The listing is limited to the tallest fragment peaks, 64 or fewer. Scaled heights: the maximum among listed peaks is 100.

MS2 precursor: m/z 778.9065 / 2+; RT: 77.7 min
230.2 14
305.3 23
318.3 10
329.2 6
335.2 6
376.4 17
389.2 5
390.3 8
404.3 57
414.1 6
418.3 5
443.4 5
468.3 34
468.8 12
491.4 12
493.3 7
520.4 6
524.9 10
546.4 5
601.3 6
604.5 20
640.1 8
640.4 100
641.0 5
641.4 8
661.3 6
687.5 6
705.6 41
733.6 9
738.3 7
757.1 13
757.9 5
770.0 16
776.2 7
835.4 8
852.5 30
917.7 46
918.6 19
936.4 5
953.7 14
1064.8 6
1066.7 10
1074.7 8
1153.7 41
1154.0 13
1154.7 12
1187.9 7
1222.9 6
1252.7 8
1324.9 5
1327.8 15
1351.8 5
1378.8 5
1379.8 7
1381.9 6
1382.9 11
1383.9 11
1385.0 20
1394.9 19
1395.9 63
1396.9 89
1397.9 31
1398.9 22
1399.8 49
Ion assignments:
- 318.3: y_2-17
- 335.2: y_2
- 376.4: a_1
- 389.2: y_3-17
- 404.3: b_1
- 468.3: y_8-18^2
- 491.4: b_2
- 493.3: y_4
- 524.9: y_9-18^2
- 604.5: b_3
- 640.4: y_5
- 687.5: b_4-18
- 705.6: b_4
- 738.3: y_6-17
- 770.0: precursor-18^2
- 835.4: y_7-17
- 852.5: y_7
- 917.7: b_6
- 918.6: b_6 M+1
- 936.4: y_8-17
- 953.7: y_8
- 1064.8: b_7
- 1066.7: y_9
- 1153.7: y_10
- 1222.9: b_9
- 1382.9: b_10
- 1383.9: b_10 M+1
Interpretation: (+304.21)-VSLTPDFSAC(+57.02)R - confident, 99%
Modified residues: a TMTpro tag on the N-terminus and carbamidomethylation on C10; Formula: C61[13C]7H110N16[15N]2O21S; Precursor error: -0.3 ppm; Protein match: Putative ribosome-binding factor A, mitochondrial (RBFA, Q8N0V3); Precursor neutral mass: 1555.798 Da

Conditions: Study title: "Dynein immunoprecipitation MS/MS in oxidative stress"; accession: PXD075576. The material is from Homo sapiens. Digested with trypsin. MS instrument: Orbitrap Eclipse | fragmentation: HCD. Fragment tolerance: 0.5 m/z.